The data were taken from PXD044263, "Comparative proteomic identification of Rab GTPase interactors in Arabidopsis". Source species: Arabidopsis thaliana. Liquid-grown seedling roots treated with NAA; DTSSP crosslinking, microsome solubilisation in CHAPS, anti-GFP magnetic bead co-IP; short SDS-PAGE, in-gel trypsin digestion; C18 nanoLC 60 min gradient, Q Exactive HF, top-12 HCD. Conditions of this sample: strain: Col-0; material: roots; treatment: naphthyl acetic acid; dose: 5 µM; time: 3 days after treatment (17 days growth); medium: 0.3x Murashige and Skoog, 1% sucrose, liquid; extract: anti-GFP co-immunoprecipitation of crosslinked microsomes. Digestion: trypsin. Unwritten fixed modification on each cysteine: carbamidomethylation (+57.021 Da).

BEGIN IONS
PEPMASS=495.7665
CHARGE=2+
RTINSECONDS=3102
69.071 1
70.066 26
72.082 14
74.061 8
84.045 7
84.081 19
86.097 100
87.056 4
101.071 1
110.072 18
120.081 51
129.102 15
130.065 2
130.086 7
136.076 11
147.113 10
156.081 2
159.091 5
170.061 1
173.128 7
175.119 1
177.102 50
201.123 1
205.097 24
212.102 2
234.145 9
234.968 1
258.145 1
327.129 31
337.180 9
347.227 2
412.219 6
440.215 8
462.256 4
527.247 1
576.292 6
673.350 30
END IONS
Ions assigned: 147.113 is y1 | 234.145 is y2 | 347.227 is y3 | 462.256 is y4 | 576.292 is y5 | 673.350 is y6 | 337.180 is y6++ | 205.097 is b2 | 129.102 is y1-H2O | 130.086 is y1-NH3 | 177.102 is a2 | 173.128 is int(IS-CO) | 201.123 is int(IS) | 212.102 is int(PN) | 327.129 is int(PND) | 440.215 is int(LPND) | 527.247 is int(PNDIS) | 70.066 is Imm-P | 84.081 is Imm-K-NH3 | 86.097 is Imm-L/I | 87.056 is Imm-N | 120.081 is Imm-F
Leading candidate: GFLPNDISK, 0.99
Mods: none; Formula: C45H71N11O14; Calculated mass: 989.5182 Da; Backbone bonds with an ion: 7 of 8; Precursor neutral mass: 989.518 Da